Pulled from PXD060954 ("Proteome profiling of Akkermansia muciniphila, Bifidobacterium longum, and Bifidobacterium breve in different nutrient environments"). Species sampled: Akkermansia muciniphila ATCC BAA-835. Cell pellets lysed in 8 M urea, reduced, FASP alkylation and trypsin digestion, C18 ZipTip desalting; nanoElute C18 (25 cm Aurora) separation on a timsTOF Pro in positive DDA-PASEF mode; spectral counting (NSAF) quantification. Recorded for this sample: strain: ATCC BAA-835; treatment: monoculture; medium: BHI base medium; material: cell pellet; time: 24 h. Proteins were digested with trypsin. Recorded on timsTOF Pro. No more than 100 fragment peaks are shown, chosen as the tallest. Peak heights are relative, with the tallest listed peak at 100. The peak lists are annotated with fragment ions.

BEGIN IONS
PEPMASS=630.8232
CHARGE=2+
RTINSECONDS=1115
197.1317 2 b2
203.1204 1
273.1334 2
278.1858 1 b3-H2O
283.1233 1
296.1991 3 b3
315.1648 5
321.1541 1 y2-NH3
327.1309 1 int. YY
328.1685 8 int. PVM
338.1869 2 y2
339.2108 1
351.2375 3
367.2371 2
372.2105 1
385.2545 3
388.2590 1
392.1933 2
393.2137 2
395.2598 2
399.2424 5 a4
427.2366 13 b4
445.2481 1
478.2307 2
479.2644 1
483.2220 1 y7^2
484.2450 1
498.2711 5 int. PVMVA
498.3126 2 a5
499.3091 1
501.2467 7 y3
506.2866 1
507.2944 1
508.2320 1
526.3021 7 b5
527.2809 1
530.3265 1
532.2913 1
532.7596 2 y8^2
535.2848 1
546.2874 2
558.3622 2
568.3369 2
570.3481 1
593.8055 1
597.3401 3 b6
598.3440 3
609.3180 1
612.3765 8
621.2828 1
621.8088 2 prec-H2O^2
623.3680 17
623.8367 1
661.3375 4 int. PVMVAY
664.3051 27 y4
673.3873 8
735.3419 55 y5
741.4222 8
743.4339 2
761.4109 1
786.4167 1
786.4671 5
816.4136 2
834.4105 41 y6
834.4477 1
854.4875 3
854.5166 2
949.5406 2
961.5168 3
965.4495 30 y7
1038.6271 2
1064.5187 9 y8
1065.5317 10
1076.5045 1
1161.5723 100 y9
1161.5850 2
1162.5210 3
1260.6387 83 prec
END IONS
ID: VPVMVAYYYR
Reliability: firm
Other contenders: n/a
Modified residues: none | Molecular formula: C61H89N13O14S | Calculated monoisotopic mass: 1259.6373 Da | Backbone bonds with an ion: 8 of 9 | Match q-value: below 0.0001 | Protein: Citrate synthase (Amuc_1572, B2ULK6) | Precursor neutral mass: 1259.632 Da | Order taken from the database: Y9-R10